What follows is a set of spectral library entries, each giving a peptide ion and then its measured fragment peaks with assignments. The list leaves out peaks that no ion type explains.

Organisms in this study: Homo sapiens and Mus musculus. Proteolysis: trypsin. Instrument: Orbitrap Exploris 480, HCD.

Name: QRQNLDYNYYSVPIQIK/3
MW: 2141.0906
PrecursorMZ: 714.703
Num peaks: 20
129.10 18 y(1)-H2O
136.08 100 immonium Y
339.20 24 internal-PIQ
370.25 9 y(3)-H2O
371.24 6 y(3)-NH3
388.26 8 y(3)
452.29 6 internal-PIQI
516.75 9 b(8)++
589.77 6 b(9)-NH3++
598.39 73 y(5)
640.36 9 b(5)
755.39 38 b(6)
784.49 22 y(7)
869.43 6 b(14)-NH3++
918.45 9 b(7)
947.56 17 y(8)
998.48 6 b(16)++
1015.45 8 b(8)-NH3
1032.49 29 b(8)
1195.55 7 b(9)
Estimated confidence: 0.99

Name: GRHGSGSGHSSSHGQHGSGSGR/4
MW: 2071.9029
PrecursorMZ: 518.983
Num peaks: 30
197.10 20 b(2)-NH3
214.13 13 b(2)
276.63 12 b(6)++
320.15 14 b(7)++
329.16 71 y(7)++
376.19 15 y(4)
417.19 26 b(9)++
421.69 21 y(9)++
459.87 31 y(14)+++
460.70 26 b(10)++
463.23 47 y(5)
472.87 12 b(15)+++
473.21 19 b(15)+++ M+1
490.22 40 y(10)++
514.48 66 p-H2O++++
514.73 100 p-NH3++++
533.74 18 y(11)++
577.26 39 y(12)++
611.77 13 y(13)-H2O++
612.26 18 y(13)-NH3++
620.77 99 y(13)++
635.78 18 b(14)-H2O++
639.29 17 b(7)
644.78 33 b(14)++
657.30 53 y(7)
668.32 36 a(8)
696.32 94 b(8)
708.81 45 b(15)++
785.36 15 y(8)
842.38 43 y(9)
Estimated confidence: 0.99

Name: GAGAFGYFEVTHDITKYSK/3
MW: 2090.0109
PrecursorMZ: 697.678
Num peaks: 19
120.08 100 immonium F
129.07 25 b(2)
129.10 31 y(1)-H2O
136.08 48 immonium Y
147.11 11 y(1)
186.09 57 b(3)
216.14 8 y(2)-H2O
221.09 8 internal-GY
229.13 31 a(4)
234.15 17 y(2)
257.13 16 b(4)
368.16 8 internal-FGY
397.21 10 y(3)
734.38 15 y(12)++
734.88 16 y(12)++ M+1
739.45 11 y(6)
917.96 18 y(15)++
991.53 14 y(8)
1092.58 21 y(9)
Estimated confidence: 0.99